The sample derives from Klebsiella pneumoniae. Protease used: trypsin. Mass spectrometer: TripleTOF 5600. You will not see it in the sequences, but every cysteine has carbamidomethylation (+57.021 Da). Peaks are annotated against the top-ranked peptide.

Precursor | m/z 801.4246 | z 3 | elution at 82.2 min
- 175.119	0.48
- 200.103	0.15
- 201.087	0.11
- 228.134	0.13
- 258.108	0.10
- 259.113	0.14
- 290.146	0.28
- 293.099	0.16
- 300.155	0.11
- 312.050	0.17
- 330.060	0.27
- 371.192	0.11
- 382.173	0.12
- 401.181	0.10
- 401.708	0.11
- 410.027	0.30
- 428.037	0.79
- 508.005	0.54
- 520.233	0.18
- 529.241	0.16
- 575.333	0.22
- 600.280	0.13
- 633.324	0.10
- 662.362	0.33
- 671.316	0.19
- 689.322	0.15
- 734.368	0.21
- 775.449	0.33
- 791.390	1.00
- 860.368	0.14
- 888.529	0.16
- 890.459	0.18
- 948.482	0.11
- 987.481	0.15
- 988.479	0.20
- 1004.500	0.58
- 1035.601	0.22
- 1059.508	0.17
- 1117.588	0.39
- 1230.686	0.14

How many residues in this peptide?
Residue count: 23.

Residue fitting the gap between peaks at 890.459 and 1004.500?
Peak-to-peak difference 114.041; matches asparagine (N), residue mass 114.043.

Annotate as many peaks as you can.
- 175.119: y1
- 200.103: int. AQ
- 201.087: b2
- 228.134: int. IN
- 258.108: int. ADA
- 290.146: y2
- 300.155: int. IAD
- 371.192: int. AIAD
- 382.173: b4-H2O
- 401.181: y3-H2O
- 520.233: y4
- 529.241: b5-H2O
- 600.280: b6-H2O
- 633.324: y5
- 671.316: b7-H2O
- 689.322: b7
- 734.368: y6
- 791.390: y7
- 890.459: y8
- 987.481: y9-NH3
- 988.479: b10
- 1004.500: y9
- 1059.508: b11
- 1117.588: y10

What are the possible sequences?
EAAQFAAIADALLINVGTLTEDR
Estimated probability: 0.99
Lower-ranked matches: none found